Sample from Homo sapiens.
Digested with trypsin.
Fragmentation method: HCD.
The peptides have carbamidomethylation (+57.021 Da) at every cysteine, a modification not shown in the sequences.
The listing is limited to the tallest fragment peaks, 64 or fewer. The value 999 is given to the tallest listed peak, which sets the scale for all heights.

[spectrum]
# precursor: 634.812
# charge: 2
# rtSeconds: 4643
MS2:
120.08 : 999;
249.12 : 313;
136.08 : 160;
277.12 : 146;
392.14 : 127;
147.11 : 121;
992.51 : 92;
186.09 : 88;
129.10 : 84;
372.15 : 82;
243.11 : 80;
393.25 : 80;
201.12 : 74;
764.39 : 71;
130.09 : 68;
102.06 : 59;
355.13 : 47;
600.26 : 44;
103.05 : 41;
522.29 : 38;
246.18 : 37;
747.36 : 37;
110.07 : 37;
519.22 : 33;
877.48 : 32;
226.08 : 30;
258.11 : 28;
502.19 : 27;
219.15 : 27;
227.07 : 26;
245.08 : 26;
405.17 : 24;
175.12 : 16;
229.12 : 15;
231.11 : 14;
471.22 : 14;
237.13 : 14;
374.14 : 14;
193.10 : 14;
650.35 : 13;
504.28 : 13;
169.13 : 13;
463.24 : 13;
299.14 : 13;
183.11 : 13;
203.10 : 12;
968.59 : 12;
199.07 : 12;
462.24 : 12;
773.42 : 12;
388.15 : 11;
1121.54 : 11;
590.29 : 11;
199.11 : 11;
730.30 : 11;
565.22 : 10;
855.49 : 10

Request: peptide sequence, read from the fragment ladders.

The 2+ precursor ion, m/z 634.812, has neutral mass 1267.609 Da.

Stepping through the y ions from the C-terminus, beginning from water plus a proton (19.018):
y1 147.11: +128.09 = K
y2 246.18: +99.07 = V
y3 393.25: +147.07 = F
y4 522.29: +129.04 = E
y5 650.35: +128.06 = Q
y6 764.39: +114.04 = N
y7 877.48: +113.09 = L/I
y8 992.51: +115.03 = D
y9 1121.54: +129.03 = E
Step from the last y ion to MH+: 147.08 = F

The b series goes from the N-terminus, and its starting value is a proton (1.007):
b2 277.12: +276.11 = a gap (could be E + F, in either order)
b3 392.14: +115.02 = D

Matched peptide: FEDINQEFVK. Calculated mass: 1267.608 Da. Note that the steps do not separate L from I.

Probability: 99%
Assignments: 147.11 (y(1)) | 246.18 (y(2)) | 393.25 (y(3)) | 522.29 (y(4)) | 650.35 (y(5)) | 764.39 (y(6)) | 877.48 (y(7)) | 992.51 (y(8)) | 1121.54 (y(9)) | 277.12 (b(2)) | 392.14 (b(3)) | 129.10 (y(1)-18) | 130.09 (y(1)-17) | 504.28 (y(4)-18) | 374.14 (b(3)-18) | 730.30 (b(6)-17) | 249.12 (a(2)) | 201.12 (internal-DI-28) | 227.07 (internal-ED-18) | 229.12 (internal-DI) | 243.11 (internal-NQ) | 245.08 (internal-ED) | 258.11 (internal-QE) | 372.15 (internal-NQE) | 405.17 (internal-QEF) | 471.22 (internal-DINQ) | 519.22 (internal-NQEF) | 102.06 (immonium E) | 120.08 (immonium F)